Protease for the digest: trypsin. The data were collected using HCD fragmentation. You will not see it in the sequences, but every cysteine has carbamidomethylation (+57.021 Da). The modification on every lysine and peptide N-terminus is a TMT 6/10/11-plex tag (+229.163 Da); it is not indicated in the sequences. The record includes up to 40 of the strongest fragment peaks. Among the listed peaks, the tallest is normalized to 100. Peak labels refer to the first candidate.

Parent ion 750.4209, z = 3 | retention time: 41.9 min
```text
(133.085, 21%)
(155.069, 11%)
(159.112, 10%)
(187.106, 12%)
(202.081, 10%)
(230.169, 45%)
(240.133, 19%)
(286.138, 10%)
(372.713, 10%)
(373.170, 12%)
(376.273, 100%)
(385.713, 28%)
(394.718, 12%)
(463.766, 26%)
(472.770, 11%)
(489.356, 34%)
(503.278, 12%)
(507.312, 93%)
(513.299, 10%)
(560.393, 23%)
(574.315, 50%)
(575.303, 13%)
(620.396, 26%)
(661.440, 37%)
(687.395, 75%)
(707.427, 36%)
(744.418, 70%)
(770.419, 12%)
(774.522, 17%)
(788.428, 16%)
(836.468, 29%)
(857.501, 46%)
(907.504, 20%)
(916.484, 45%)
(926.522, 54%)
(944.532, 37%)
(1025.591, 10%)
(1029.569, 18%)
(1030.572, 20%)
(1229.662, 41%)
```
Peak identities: 376.273 y1, 507.312 y2, 620.396 y3, 707.427 y4, 836.468 y5, 907.504 y6, 503.278 b2, 574.315 b3, 687.395 b4, 744.418 b5, 857.501 b6, 944.532 b7, 1229.662 b10, 926.522 b7-H2O, 1025.591 b8-H2O, 159.112 int(SV-CO), 187.106 int(SV), 286.138 int(VAD), 373.170 int(SVAD), 230.169 whole tag
Likeliest peptide: SWAIGLSVADLAESIMK
Est. probability: 99%
Formula: C96[13C]8H171N21[15N]2O29S; Calculated mass: 2248.2543 Da; Backbone bonds with an ion: 13 of 16; Cleavage: one end was not made by the enzyme